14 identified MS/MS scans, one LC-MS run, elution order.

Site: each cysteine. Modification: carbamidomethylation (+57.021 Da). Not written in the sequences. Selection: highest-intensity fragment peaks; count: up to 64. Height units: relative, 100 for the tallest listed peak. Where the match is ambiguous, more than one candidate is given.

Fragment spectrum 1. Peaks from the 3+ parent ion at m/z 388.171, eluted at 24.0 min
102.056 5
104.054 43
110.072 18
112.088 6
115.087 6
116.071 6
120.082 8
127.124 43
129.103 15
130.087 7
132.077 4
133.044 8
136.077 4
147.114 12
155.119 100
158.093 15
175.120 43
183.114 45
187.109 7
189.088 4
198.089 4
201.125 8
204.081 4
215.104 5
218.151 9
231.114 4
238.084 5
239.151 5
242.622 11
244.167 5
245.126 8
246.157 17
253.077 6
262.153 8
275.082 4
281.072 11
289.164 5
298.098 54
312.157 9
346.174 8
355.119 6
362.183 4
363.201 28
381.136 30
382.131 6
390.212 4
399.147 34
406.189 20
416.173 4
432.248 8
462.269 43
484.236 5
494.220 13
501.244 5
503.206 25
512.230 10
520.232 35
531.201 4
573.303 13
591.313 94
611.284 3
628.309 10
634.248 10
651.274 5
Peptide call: CHTIMNCAR
Confidence in the match: 99%
Identified fragments: {"175.120": "y1", "246.157": "y2", "406.189": "y3", "520.232": "y4", "651.274": "y5", "298.098": "b2", "399.147": "b3", "512.230": "b4", "158.093": "y1-17", "503.206": "y4-17", "634.248": "y5-17", "381.136": "b3-18", "494.220": "b4-18", "133.044": "a1", "484.236": "a4", "104.054": "Imm-M", "110.072": "Imm-H", "112.088": "Imm-R-17"}

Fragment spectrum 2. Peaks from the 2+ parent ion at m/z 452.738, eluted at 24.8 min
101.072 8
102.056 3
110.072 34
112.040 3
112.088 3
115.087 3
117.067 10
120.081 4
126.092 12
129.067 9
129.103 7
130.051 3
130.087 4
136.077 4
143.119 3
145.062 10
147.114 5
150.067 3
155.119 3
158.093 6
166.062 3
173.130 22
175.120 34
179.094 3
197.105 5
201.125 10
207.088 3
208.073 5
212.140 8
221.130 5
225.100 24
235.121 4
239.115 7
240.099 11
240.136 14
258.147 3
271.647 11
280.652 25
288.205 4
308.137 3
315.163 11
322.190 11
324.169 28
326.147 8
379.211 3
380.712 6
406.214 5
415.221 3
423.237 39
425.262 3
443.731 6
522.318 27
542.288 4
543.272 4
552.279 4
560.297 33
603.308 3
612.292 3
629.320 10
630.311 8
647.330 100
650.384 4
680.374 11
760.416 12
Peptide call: GSISHTFR
Confidence in the match: 99%
Identified fragments: {"175.120": "y1", "322.190": "y2", "423.237": "y3", "560.297": "y4", "280.652": "y4^2", "647.330": "y5", "324.169": "y5^2", "760.416": "y6", "380.712": "y6^2", "145.062": "b2", "258.147": "b3", "158.093": "y1-17", "406.214": "y3-17", "542.288": "y4-18", "543.272": "y4-17", "271.647": "y4-18^2", "629.320": "y5-18", "315.163": "y5-18^2", "415.221": "y7-18^2", "240.136": "b3-18", "117.067": "a2", "443.731": "precursor-18^2", "173.130": "internal SI-28", "197.105": "internal SH-28", "201.125": "internal SI", "207.088": "internal SH-18", "225.100": "internal SH", "239.115": "internal HT", "308.137": "internal SHT-18", "326.147": "internal SHT", "110.072": "Imm-H", "112.088": "Imm-R-17", "120.081": "Imm-F"}

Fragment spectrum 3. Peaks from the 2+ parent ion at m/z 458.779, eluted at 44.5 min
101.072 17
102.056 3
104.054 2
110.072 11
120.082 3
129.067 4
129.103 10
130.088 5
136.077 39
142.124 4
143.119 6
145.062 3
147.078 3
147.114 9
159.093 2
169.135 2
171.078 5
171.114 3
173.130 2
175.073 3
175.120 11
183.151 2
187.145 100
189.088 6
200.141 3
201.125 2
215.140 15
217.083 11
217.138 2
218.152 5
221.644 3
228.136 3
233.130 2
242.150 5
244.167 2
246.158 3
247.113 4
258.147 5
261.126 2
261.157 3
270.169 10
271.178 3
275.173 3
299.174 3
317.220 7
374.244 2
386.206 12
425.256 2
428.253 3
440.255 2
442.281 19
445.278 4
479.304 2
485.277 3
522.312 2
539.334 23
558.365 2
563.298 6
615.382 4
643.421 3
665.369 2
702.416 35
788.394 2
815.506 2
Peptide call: TLSGLQVAK
Confidence in the match: 99%
Identified fragments: {"147.114": "y1", "218.152": "y2", "317.220": "y3", "445.278": "y4", "558.365": "y5", "615.382": "y6", "702.416": "y7", "815.506": "y8", "215.140": "b2", "129.103": "y1-18", "130.088": "y1-17", "200.141": "y2-18", "201.125": "y2-17", "428.253": "y4-17", "187.145": "a2", "143.119": "internal GL-28", "145.062": "internal SG", "171.114": "internal GL", "228.136": "internal QV", "242.150": "internal LQ", "258.147": "internal LSG", "299.174": "internal GLQ", "386.206": "internal SGLQ", "101.072": "Imm-Q"}

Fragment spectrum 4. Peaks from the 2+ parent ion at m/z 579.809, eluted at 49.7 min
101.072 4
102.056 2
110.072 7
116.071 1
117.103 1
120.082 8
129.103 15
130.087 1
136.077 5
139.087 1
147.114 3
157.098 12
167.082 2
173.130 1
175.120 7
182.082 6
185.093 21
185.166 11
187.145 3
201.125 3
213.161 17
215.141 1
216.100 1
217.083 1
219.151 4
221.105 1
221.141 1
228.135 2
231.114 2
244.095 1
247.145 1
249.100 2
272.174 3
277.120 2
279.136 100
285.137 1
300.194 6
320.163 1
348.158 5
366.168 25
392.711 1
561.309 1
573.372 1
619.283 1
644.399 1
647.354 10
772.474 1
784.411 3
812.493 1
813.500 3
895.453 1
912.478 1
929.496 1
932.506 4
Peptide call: FVQHPFLDR
Confidence in the match: 90%
Identified fragments: {"175.120": "y1", "647.354": "y5", "784.411": "y6", "392.711": "y6^2", "912.478": "y7", "247.145": "b2", "895.453": "y7-17", "219.151": "a2", "101.072": "Imm-Q", "110.072": "Imm-H", "120.082": "Imm-F"}

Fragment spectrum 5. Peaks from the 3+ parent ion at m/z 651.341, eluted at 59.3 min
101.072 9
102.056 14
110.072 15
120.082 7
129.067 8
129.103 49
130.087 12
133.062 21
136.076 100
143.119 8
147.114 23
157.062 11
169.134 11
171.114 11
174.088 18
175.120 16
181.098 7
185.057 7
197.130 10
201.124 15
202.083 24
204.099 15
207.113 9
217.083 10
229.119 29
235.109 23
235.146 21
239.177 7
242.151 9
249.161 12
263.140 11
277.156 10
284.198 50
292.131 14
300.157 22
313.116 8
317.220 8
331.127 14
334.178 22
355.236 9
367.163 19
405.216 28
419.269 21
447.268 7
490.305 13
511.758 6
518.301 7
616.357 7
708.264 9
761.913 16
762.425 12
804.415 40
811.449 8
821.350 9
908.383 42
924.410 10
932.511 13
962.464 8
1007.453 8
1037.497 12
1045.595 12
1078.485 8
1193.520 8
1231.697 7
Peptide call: NSEVYQSVIKPSSSEGLK
Confidence in the match: 99%
Identified fragments: {"147.114": "y1", "317.220": "y3", "804.415": "y8", "932.511": "y9", "1045.595": "y10", "1231.697": "y12", "616.357": "y12^2", "761.913": "y14^2", "811.449": "y15^2", "202.083": "b2", "331.127": "b3", "129.103": "y1-18", "130.087": "y1-17", "185.057": "b2-17", "313.116": "b3-18", "174.088": "a2", "300.157": "internal EGL", "101.072": "Imm-Q", "102.056": "Imm-E", "136.076": "Imm-Y"}

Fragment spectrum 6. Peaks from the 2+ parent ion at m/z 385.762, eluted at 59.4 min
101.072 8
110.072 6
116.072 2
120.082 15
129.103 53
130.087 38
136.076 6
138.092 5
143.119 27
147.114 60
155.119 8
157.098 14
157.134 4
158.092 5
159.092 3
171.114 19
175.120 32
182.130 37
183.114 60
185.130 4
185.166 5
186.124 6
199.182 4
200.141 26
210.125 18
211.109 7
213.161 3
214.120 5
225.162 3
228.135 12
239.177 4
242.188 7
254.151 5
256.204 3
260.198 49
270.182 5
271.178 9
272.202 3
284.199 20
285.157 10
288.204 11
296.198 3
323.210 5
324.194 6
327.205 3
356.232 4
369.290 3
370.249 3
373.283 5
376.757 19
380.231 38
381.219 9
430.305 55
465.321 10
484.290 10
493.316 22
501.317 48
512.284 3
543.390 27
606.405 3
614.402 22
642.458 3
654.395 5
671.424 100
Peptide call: QVIGILK
Confidence in the match: 99%
Identified fragments: {"147.114": "y1", "260.198": "y2", "373.283": "y3", "430.305": "y4", "543.390": "y5", "272.202": "y5^2", "642.458": "y6", "228.135": "b2", "129.103": "y1-18", "130.087": "y1-17", "242.188": "y2-18", "210.125": "b2-18", "211.109": "b2-17", "323.210": "b3-18", "324.194": "b3-17", "380.231": "b4-18", "381.219": "b4-17", "493.316": "b5-18", "606.405": "b6-18", "101.072": "a1", "200.141": "a2", "376.757": "precursor-18^2", "143.119": "internal IG-28", "171.114": "internal IG", "185.166": "internal VI-28", "213.161": "internal VI", "284.199": "internal IGI"}
Further peaks fit a co-eluting peptide: VGIRTPK/2 at m/z 385.75, with b2 157.098, b3 270.182, y4 501.317, y5 614.402, y6 671.424

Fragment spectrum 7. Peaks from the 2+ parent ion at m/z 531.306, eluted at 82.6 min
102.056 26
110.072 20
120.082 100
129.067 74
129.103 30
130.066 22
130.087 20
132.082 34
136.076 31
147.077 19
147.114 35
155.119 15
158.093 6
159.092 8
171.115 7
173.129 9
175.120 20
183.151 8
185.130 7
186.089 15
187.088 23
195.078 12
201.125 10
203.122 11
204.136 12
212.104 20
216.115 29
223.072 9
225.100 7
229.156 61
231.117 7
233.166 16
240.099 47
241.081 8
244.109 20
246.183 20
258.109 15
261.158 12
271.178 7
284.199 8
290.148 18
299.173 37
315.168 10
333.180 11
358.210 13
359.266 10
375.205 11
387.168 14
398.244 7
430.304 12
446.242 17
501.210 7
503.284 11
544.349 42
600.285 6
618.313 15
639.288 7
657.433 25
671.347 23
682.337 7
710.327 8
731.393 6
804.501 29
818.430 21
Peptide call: EQFINALVK
Confidence in the match: 99%
Identified fragments: {"147.114": "y1", "246.183": "y2", "359.266": "y3", "430.304": "y4", "544.349": "y5", "657.433": "y6", "804.501": "y7", "258.109": "b2", "129.103": "y1-18", "130.087": "y1-17", "229.156": "y2-17", "240.099": "b2-18", "241.081": "b2-17", "387.168": "b3-18", "102.056": "a1", "284.199": "internal ALV", "299.173": "internal INA", "375.205": "internal FIN", "398.244": "internal NALV", "446.242": "internal FINA", "120.082": "Imm-F"}
Further peaks fit a co-eluting peptide: GWSIDGIEGK/2 at m/z 531.27, with y2 204.136, b2 244.109, y3 333.180, y5 503.284, y6 618.313, y7 731.393, y8 818.430

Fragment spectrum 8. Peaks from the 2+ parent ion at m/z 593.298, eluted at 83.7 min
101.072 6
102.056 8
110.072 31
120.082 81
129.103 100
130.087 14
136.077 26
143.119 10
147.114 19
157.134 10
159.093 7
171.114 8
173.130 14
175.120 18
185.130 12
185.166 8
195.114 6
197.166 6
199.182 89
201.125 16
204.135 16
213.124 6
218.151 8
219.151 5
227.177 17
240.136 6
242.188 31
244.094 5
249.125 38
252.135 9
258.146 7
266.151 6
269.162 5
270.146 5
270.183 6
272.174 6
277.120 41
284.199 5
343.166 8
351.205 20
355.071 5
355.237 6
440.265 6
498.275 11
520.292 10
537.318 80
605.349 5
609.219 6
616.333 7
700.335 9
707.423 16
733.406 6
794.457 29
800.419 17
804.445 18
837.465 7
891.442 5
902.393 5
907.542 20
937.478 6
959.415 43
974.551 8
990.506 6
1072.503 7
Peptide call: IIGSDSDFFGK
Confidence in the match: 99%
Identified fragments: {"147.114": "y1", "204.135": "y2", "351.205": "y3", "498.275": "y4", "700.335": "y6", "902.393": "y8", "959.415": "y9", "1072.503": "y10", "227.177": "b2", "284.199": "b3", "129.103": "y1-18", "130.087": "y1-17", "199.182": "a2", "240.136": "internal IGS-18", "258.146": "internal IGS", "120.082": "Imm-F"}

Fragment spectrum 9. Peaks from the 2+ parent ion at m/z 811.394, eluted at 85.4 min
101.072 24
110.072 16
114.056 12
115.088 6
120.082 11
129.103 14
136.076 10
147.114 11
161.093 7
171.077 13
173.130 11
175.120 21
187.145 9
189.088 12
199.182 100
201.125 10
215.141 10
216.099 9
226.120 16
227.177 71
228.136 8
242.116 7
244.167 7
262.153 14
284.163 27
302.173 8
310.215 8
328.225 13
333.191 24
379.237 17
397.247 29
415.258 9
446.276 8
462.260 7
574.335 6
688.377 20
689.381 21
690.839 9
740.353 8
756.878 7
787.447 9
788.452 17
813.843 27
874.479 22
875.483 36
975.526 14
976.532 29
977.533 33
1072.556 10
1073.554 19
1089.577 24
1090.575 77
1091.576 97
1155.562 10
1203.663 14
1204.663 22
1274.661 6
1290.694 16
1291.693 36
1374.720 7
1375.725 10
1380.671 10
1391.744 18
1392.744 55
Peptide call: (+42.01)-AQPQTNSIYDSIDK
Confidence in the match: 90%
Identified fragments: {"147.114": "y1", "462.260": "y4", "740.353": "y6", "1155.562": "y10", "1380.671": "y12", "690.839": "y12^2", "114.056": "b1", "242.116": "b2", "129.103": "y1-18", "101.072": "Imm-Q", "136.076": "Imm-Y"}

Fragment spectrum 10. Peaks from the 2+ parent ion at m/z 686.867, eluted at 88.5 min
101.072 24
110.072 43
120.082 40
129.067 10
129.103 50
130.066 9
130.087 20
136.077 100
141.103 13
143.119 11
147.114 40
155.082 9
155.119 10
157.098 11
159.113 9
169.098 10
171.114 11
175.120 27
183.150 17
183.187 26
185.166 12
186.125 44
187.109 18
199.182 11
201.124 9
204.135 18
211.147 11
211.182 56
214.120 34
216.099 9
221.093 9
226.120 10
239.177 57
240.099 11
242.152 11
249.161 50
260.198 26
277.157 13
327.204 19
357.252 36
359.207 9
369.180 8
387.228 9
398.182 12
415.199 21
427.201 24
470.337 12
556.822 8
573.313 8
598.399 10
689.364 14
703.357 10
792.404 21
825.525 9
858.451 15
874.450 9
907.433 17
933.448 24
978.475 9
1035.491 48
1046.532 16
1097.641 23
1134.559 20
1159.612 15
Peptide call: NVLITETGWPSR
Confidence in the match: 90%
Identified fragments: {"175.120": "y1", "359.207": "y3", "703.357": "y6", "933.448": "y8", "1046.532": "y9", "1159.612": "y10", "214.120": "b2", "327.204": "b3", "186.125": "a2"}
Further peaks fit a co-eluting peptide: IYGSQNIQLPIK/2 at m/z 687.39, with y1 147.114, y2 260.198, b2 277.157, y3 357.252, y4 470.337, y5 598.399, y7 825.525, y10 1097.641

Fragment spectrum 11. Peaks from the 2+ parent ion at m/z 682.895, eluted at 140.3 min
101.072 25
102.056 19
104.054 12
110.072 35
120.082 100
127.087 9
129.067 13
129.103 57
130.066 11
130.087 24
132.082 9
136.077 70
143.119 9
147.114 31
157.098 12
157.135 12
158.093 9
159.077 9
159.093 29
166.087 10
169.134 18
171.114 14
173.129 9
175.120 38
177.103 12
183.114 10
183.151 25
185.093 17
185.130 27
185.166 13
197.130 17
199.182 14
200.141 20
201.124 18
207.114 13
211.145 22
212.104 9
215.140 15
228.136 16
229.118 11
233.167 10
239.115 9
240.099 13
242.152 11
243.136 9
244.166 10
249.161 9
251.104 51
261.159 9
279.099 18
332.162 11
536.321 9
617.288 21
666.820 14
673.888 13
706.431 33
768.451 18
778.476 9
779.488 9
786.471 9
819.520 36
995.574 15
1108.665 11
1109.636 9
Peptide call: QQLNIFAVIYR
Confidence in the match: 90%
Identified fragments: {"175.120": "y1", "768.451": "y6", "995.574": "y8", "1108.665": "y9", "158.093": "y1-17", "239.115": "b2-18", "240.099": "b2-17", "101.072": "a1", "673.888": "precursor-18^2", "120.082": "Imm-F", "136.077": "Imm-Y"}

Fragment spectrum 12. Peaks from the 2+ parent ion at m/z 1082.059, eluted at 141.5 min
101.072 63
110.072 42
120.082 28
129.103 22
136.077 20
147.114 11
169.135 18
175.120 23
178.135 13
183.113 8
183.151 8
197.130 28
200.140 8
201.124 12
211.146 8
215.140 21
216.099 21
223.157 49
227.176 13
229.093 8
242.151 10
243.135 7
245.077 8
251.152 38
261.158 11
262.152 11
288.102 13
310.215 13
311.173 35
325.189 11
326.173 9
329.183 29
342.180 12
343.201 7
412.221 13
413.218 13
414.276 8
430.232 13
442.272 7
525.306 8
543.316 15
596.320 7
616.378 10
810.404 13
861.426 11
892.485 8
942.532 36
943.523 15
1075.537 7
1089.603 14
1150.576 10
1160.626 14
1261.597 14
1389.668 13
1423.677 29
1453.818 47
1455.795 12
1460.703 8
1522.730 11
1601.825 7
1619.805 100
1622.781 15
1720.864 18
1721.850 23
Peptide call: LSQITPVGSEEEFEQLLSR as its M+1 isotope
Confidence in the match: 90%
Identified fragments: {"175.120": "y1", "262.152": "y2", "616.378": "y5", "892.485": "y7", "1150.576": "y9", "1423.677": "y12", "1522.730": "y13", "1619.805": "y14", "810.404": "y14^2", "1720.864": "y15", "201.124": "b2", "329.183": "b3", "442.272": "b4", "543.316": "b5", "1261.597": "y10-18", "183.113": "b2-18", "311.173": "b3-18", "525.306": "b5-18", "414.276": "a4", "325.189": "internal QIT-18", "343.201": "internal QIT", "430.232": "internal SQIT", "101.072": "Imm-Q", "120.082": "Imm-F"}

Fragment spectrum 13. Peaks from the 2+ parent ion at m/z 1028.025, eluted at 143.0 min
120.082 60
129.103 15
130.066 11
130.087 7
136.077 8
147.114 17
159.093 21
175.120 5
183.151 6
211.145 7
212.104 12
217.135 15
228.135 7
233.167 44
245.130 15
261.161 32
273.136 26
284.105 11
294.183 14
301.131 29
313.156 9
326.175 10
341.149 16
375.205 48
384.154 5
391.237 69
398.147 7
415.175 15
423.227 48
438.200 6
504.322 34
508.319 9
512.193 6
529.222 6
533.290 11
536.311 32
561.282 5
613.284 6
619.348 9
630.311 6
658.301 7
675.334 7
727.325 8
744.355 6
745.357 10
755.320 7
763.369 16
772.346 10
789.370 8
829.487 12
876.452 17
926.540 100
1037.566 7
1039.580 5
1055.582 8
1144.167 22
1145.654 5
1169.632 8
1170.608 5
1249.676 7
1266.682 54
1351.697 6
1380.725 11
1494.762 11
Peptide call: FINWNNPNEPPLDLPFK
Confidence in the match: 99%
Identified fragments: {"147.114": "y1", "294.183": "y2", "391.237": "y3", "504.322": "y4", "619.348": "y5", "829.487": "y7", "926.540": "y8", "1055.582": "y9", "1169.632": "y10", "1266.682": "y11", "1380.725": "y12", "1494.762": "y13", "261.161": "b2", "375.205": "b3", "561.282": "b4", "675.334": "b5", "789.370": "b6", "129.103": "y1-18", "130.087": "y1-17", "1037.566": "y9-18", "658.301": "b5-17", "772.346": "b6-17", "233.167": "a2", "533.290": "a4", "183.151": "internal PL-28", "211.145": "internal PL", "212.104": "internal NP", "217.135": "internal PF-28", "228.135": "internal IN", "245.130": "internal PF", "273.136": "internal NW-28", "301.131": "internal NW", "326.175": "internal PLD", "341.149": "internal PNE", "415.175": "internal NWN", "423.227": "internal PPLD", "438.200": "internal PNEP", "529.222": "internal NWNN", "536.311": "internal PPLDL", "120.082": "Imm-F", "159.093": "Imm-W"}

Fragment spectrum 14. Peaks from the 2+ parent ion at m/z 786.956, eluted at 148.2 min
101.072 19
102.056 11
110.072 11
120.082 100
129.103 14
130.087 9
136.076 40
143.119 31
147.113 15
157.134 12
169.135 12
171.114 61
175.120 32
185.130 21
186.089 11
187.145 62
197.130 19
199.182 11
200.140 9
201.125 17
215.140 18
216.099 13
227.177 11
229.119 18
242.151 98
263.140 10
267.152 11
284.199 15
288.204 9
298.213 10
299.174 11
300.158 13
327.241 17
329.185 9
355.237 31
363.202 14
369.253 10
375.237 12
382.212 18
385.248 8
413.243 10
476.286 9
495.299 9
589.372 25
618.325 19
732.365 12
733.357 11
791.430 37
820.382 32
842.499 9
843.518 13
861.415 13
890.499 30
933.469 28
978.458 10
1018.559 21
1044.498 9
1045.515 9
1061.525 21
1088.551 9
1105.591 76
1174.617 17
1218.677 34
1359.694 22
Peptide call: AVALLSQVSDLITSR
Confidence in the match: 99%
Identified fragments: {"175.120": "y1", "363.202": "y3", "476.286": "y4", "589.372": "y5", "791.430": "y7", "890.499": "y8", "1018.559": "y9", "1105.591": "y10", "1218.677": "y11", "171.114": "b2", "242.151": "b3", "355.237": "b4", "143.119": "a2", "327.241": "a4", "284.199": "internal VAL", "298.213": "internal ALL", "385.248": "internal ALLS", "101.072": "Imm-Q"}
Further peaks fit a co-eluting peptide: TIGGALQISDNSELR/2 at m/z 787.42, with b2 215.140, y2 288.204, b4 329.185, y5 618.325, y7 820.382, y8 933.469, y9 1061.525, y10 1174.617, y13 1359.694

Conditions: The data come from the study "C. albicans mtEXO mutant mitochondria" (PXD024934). The sample analysed here came from Candida albicans. Sample conditions: material: isolated mitochondria; extract: FASP trypsin digest. The peptides come from proteins digested with trypsin. Acquired on LTQ Orbitrap Elite with HCD.